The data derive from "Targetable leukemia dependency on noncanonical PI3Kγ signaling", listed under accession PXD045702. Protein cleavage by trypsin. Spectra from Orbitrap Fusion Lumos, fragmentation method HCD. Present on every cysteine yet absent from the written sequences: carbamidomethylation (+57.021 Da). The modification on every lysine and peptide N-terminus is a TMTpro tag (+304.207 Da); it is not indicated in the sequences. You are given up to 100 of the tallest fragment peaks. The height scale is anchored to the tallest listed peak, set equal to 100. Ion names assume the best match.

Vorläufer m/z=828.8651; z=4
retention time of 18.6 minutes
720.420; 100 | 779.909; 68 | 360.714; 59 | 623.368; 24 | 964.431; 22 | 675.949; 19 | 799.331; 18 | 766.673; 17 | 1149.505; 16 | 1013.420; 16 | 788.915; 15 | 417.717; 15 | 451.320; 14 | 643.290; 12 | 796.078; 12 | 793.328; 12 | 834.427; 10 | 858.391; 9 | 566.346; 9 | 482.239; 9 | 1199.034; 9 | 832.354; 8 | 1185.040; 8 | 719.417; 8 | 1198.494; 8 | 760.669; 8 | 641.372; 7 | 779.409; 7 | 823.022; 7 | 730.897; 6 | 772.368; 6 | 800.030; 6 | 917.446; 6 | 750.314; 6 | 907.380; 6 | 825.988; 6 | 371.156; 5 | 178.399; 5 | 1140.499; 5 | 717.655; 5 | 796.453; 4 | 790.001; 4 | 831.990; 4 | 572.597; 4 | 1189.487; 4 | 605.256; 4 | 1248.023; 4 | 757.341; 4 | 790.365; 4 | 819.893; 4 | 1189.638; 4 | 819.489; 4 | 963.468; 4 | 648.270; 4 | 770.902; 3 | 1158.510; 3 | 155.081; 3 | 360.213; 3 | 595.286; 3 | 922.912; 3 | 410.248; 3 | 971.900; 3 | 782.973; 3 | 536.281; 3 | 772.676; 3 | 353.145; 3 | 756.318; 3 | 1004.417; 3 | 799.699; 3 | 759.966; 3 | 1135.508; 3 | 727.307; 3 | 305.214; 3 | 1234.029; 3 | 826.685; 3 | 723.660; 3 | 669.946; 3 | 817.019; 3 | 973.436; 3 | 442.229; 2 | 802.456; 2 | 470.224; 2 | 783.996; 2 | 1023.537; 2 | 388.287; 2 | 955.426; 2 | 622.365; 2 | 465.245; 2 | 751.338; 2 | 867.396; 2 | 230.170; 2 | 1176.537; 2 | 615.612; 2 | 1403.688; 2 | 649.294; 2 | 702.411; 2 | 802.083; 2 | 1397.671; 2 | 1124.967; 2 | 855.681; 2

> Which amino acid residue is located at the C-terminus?
Lysine, symbol K.

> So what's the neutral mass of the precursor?
Computed: 3311.431 Da. Method: (m/z − 1.00728) × 4.

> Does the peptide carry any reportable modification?
Yes. To report: phosphorylation on S10 and phosphorylation on T14.

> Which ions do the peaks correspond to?
451.320: y_1, 566.346: y_2, 623.368: y_3, 720.420: y_4, 360.714: y_4(2+), 819.489: y_5, 410.248: y_5(2+), 1189.638: y_9, 783.996: y_18(3+), 834.427: b_4, 417.717: b_4(2+), 963.468: b_5, 482.239: b_5(2+), 595.286: b_7(2+), 907.380: b_12(2+), 605.256: b_12(3+), 971.900: b_13(2+), 648.270: b_13(3+), 759.966: b_16(3+), 831.990: b_18(3+), 702.411: y_4-H2O, 802.456: y_5-NH3, 772.368: b_10-H3PO4(2+), 858.391: b_12-H3PO4(2+), 922.912: b_13-H3PO4(2+), 1013.420: b_14-H3PO4(2+), 1198.494: b_18-H3PO4(2+), 1248.023: b_19-H3PO4(2+), 155.081: int(PG), 371.156: int(PGSE), 470.224: int(PGSEV), 305.214: cleaved tag

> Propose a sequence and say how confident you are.
REEDEPEERS[Phospho]GDET[Phospho]PGSEVPGDK (very likely, 95%)

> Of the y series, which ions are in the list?
y1, y2, y3, y4, y5, y9 and y18.

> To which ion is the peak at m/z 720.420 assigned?
Ion y_4 is the peak at m/z 720.420: the last 4 residues (PGDK), charge 1+.

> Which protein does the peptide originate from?
Heterogeneous nuclear ribonucleoprotein U-like protein 2 (HNRNPUL2, Q1KMD3), residues 152 to 174.